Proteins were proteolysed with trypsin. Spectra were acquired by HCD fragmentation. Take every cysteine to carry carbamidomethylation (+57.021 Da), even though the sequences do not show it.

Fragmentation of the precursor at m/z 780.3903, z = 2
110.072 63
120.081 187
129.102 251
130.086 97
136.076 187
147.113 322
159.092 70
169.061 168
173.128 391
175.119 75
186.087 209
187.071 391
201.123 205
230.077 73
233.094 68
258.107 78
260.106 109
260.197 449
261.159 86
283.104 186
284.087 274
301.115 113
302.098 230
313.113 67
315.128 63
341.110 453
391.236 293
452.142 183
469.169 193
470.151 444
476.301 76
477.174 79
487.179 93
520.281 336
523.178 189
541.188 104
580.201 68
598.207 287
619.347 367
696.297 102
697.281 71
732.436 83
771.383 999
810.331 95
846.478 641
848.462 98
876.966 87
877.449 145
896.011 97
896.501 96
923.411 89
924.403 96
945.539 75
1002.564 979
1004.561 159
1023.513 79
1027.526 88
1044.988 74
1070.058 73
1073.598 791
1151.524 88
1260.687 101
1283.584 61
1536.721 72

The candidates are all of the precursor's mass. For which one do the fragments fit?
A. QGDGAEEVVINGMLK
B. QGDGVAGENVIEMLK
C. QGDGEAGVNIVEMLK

C
A count of matched b and y ions gives 6 for A, 8 for B and 13 for C.

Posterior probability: 99%
Marked peaks:
- 147.11: y1
- 260.20: y2
- 391.24: y3
- 520.28: y4
- 619.35: y5
- 732.44: y6
- 846.48: y7
- 945.54: y8
- 1002.56: y9
- 1073.60: y10
- 186.09: b2
- 301.12: b3
- 487.18: b5
- 129.10: y1-H2O
- 130.09: y1-NH3
- 169.06: b2-NH3
- 283.10: b3-H2O
- 284.09: b3-NH3
- 341.11: b4-NH3
- 469.17: b5-H2O
- 470.15: b5-NH3
- 541.19: b6-NH3
- 598.21: b7-NH3
- 696.30: b8-H2O
- 697.28: b8-NH3
- 810.33: b9-H2O
- 923.41: b10-H2O
- 924.40: b10-NH3
- 1151.52: b12-H2O
- 771.38: precursor-H2O^2+
- 187.07: int(GE)
- 230.08: int(GDG)
- 258.11: int(GEA)
- 302.10: int(DGE)
- 315.13: int(GEAG)